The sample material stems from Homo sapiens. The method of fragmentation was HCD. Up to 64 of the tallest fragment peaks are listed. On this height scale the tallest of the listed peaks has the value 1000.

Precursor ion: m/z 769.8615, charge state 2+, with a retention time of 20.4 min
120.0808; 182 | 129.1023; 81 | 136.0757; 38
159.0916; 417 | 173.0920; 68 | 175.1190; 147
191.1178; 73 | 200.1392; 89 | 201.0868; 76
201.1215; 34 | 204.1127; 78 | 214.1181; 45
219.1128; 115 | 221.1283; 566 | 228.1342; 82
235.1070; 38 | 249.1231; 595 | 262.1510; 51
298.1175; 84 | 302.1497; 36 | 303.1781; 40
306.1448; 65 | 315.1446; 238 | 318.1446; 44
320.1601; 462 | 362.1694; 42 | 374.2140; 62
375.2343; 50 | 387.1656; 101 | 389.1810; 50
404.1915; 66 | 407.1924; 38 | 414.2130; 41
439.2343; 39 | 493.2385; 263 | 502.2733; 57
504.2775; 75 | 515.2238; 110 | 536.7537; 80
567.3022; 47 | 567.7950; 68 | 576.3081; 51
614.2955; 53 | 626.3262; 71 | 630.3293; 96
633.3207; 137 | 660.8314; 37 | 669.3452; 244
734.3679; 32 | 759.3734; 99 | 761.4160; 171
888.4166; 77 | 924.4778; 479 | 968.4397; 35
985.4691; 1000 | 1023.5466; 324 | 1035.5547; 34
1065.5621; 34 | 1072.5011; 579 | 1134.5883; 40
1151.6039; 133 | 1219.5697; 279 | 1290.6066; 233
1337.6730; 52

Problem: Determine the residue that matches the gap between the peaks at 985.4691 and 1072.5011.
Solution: The spacing comes out at 87.0320. That corresponds to serine (S), residue mass 87.0320.

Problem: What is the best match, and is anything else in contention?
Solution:
- TFAFSPEEQQAQR (confident, 99%)

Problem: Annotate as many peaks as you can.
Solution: imm F = 120.0808 | y1 = 175.1190 | FA-CO internal = 191.1178 | FA internal = 219.1128 | a2 = 221.1283 | FS internal = 235.1070 | b2 = 249.1231 | b3-H2O = 302.1497 | y2 = 303.1781 | AFS internal = 306.1448 | b3 = 320.1601 | y3 = 374.2140 | y8++ = 493.2385 | y4 = 502.2733 | y9++ = 536.7537 | y5 = 630.3293 | y6 = 759.3734 | y7 = 888.4166 | y8-NH3 = 968.4397 | y8 = 985.4691 | y9 = 1072.5011 | y10 = 1219.5697 | y11 = 1290.6066
Probably co-isolated: AEWQVYKEEISR, charge 2, m/z 769.38; its peaks: b2 = 201.0868 | y2 = 262.1510 | y3 = 375.2343 | b3 = 387.1656 | y4 = 504.2775 | b4 = 515.2238 | b5 = 614.2955 | y5 = 633.3207 | y6 = 761.4160 | y7 = 924.4778 | y8 = 1023.5466 | y9 = 1151.6039